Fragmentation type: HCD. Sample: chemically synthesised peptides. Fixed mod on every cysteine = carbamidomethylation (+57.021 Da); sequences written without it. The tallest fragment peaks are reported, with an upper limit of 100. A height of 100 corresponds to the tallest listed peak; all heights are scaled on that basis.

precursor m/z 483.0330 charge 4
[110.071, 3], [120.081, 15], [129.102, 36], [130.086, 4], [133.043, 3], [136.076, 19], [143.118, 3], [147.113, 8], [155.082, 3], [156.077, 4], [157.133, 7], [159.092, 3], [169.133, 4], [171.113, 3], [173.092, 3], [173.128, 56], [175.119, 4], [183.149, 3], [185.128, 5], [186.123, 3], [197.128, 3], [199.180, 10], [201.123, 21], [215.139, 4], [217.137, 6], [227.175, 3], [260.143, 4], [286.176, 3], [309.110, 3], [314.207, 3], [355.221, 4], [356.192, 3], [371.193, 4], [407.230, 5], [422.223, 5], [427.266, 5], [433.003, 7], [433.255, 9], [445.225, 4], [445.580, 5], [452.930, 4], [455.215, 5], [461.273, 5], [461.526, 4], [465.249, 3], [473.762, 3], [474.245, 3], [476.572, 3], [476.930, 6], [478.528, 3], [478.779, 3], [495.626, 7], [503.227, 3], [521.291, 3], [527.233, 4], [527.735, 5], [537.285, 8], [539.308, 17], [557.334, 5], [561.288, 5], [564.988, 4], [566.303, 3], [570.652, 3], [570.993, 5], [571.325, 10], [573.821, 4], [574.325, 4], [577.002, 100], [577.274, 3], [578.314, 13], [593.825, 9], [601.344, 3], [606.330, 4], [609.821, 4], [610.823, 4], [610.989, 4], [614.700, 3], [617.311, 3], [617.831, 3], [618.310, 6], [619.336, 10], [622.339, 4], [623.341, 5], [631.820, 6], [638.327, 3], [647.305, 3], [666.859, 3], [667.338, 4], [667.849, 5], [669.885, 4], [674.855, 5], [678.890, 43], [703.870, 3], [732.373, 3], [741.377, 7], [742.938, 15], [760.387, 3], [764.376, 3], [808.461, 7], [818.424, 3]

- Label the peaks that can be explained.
  147.113 -> y(1) +K, 561.288 -> y(5), 818.424 -> y(7) +EK, 473.762 -> y(8)++ +K, 573.821 -> y(10)++ +SI, 678.890 -> y(12)++ +PL, 452.930 -> y(12)+++, 742.938 -> y(13)++ +K, 495.626 -> y(13)+++, 808.461 -> y(14)++ +M, 539.308 -> y(14)+++, 577.002 -> y(15)+++ +I, 433.003 -> y(15)++++, 614.700 -> y(16)+++ +L, 461.273 -> y(16)++++, 201.123 -> b(2) +SL, 314.207 -> b(3) +I, 129.102 -> y(1)-H2O, 130.086 -> y(1)-NH3, 465.249 -> y(8)-NH3++, 669.885 -> y(12)-H2O++, 173.128 -> a(2), 478.528 -> prec-H2O++++, 478.779 -> prec-NH3++++, 199.180 -> internal-LI-CO, 227.175 -> internal-LI, 260.143 -> internal-MK, 433.255 -> y(15)++++ M+1, 461.526 -> y(16)++++ M+1, 574.325 -> y(10)++ M+1

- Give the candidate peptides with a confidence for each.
  SLIMKPLSIKEKPSTEK (prob. 99%)